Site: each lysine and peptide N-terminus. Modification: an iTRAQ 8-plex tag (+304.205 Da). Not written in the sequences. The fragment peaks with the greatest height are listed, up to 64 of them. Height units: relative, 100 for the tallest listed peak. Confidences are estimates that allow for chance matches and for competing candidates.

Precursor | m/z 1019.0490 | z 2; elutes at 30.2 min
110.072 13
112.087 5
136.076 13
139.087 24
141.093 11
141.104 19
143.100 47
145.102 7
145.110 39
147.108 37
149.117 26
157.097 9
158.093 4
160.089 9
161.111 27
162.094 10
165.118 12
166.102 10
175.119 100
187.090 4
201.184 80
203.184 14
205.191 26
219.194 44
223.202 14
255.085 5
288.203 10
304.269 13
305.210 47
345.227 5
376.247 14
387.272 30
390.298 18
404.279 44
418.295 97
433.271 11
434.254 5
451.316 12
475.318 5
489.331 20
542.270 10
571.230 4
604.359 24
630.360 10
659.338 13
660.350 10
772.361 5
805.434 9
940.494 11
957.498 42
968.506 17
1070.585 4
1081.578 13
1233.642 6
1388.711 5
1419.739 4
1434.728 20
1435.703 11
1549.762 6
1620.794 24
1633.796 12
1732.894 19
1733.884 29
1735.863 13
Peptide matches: {"IADSNYLPTQQDVLR": 0.99}
Elemental formula: C82[13C]7H145N24[15N]O29 | Monoisotopic mass: 2036.0845 Da | Mass error: -0.5 ppm | Matched intensity: 38% | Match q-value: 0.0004 | Precursor neutral mass: 2036.083 Da | Stretches of unproven order: S4-N5, P8-Q10, Q11-D12
Fragment annotation:
112.087 → Imm-R-NH3
136.076 → Imm-Y
158.093 → y1-NH3
175.119 → y1
288.203 → y2
305.210 → intact tag
387.272 → y3
390.298 → a1
418.295 → b1
489.331 → b2
604.359 → b3
630.360 → y5
805.434 → b5
968.506 → b6
1081.578 → b7
1633.796 → b12-NH3
1732.894 → b13-NH3
1733.884 → b13-NH3 M+1

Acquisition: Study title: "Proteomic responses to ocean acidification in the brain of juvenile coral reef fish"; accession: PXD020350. Sampled organism(s): Acanthochromis polyacanthus. Conditions of this sample: material: whole brain; time: juvenile, 5 weeks old; extract: protein, tryptic peptides, SCX fractionated; mixed channels: control and elevated CO2 (short-term, long-term, inter-generational) for sensitive and tolerant parental phenotypes. The peptides come from proteins digested with trypsin. The peptides were measured on Q Exactive HF.